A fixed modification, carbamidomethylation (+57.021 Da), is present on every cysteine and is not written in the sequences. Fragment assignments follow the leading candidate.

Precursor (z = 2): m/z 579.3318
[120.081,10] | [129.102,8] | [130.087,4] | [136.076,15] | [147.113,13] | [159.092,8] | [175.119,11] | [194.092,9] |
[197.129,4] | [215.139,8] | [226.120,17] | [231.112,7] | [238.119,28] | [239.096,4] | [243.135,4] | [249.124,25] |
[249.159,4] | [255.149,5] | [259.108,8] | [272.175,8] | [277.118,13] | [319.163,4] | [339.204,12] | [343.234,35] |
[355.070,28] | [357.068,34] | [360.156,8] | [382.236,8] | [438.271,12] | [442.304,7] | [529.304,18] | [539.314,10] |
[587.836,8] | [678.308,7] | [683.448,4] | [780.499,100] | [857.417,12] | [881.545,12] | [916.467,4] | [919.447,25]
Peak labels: 147.113 = y1 +K; 343.234 = y3 +PV; 442.304 = y4 +V; 683.448 = y6 +QI; 780.499 = y7 +P; 881.545 = y8 +T; 277.118 = b2 +EF; 129.102 = y1-H2O; 130.087 = y1-NH3; 382.236 = y7-NH3 2+; 259.108 = b2-H2O; 360.156 = b3-H2O; 249.124 = a2; 197.129 = int VP; 226.120 = int PQ; 339.204 = int PQI; 438.271 = int PQIV; 120.081 = immonium F
Best hit: EFTPQIVPVK [very high, 99%]
Error: -0.1 ppm
Intensity explained: 54%
Bond coverage: 6 of 9
Measured neutral mass: 1156.649 Da
Stretches of unproven order: E1-F2, Q5-I6, P8-V9

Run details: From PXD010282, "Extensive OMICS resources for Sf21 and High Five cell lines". The study's record names Spodoptera frugiperda and Trichoplusia ni. The sample: strain: High Five; material: cells; extract: tryptic peptides, high pH reversed-phase prefractionated; method: MaxQuant Andromeda peak list, HCD FTMS. For digestion, trypsin was used. The peak lists were processed by MaxQuant, which moves fragments of known charge to their 1+ m/z.